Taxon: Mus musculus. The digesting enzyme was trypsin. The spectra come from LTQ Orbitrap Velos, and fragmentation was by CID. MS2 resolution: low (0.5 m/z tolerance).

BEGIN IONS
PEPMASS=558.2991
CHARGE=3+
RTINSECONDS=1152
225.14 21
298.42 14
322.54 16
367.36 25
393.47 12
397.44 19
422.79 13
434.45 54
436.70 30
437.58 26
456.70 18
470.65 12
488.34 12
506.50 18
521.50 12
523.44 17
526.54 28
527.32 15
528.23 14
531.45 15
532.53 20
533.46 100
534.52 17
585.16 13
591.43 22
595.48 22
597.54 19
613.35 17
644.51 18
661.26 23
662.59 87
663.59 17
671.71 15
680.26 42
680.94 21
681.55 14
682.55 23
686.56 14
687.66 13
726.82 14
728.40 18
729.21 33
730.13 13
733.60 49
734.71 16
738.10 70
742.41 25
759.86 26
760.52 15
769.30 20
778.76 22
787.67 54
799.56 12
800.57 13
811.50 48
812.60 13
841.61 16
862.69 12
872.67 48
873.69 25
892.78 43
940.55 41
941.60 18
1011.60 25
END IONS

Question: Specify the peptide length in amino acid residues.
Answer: Residues: 14.

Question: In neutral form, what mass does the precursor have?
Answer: Multiplying (m/z − 1.00728) by 3 gives a neutral mass of 1671.875 Da.

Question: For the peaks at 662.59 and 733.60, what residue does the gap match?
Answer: That is a gap of 71.01, so it matches alanine (A) (residue mass 71.04).

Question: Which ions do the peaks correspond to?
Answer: b5^2 298.42, y6^2 367.36, b7-18^2 397.44, y3 434.45, b9^2 506.50, y4 533.46, y4 iso1 534.52, b5 595.48, y10^2 597.54, y5-18 644.51, y5 662.59, y5 iso1 663.59, y11^2 680.26, b6 682.55, y6 733.60, y6 iso1 734.71, y12^2 738.10, y13^2 787.67, b7 811.50, b7 iso1 812.60, y7 862.69, b8 940.55, b8 iso1 941.60, b9 1011.60

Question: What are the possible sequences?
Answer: {"VVDR(+10)DSEEAEVIR(+10)K(+8)": 0.99}

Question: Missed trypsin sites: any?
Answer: No missed cleavages.

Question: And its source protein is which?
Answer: Poly [ADP-ribose] polymerase 1 (Parp1, P11103), residues 802 to 815.

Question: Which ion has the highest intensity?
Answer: Ion: y4. m/z: 533.46. Corresponds to the last 4 residues (VIRK), charge 1+.

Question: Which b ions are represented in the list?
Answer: b5, b6, b7, b8 and b9.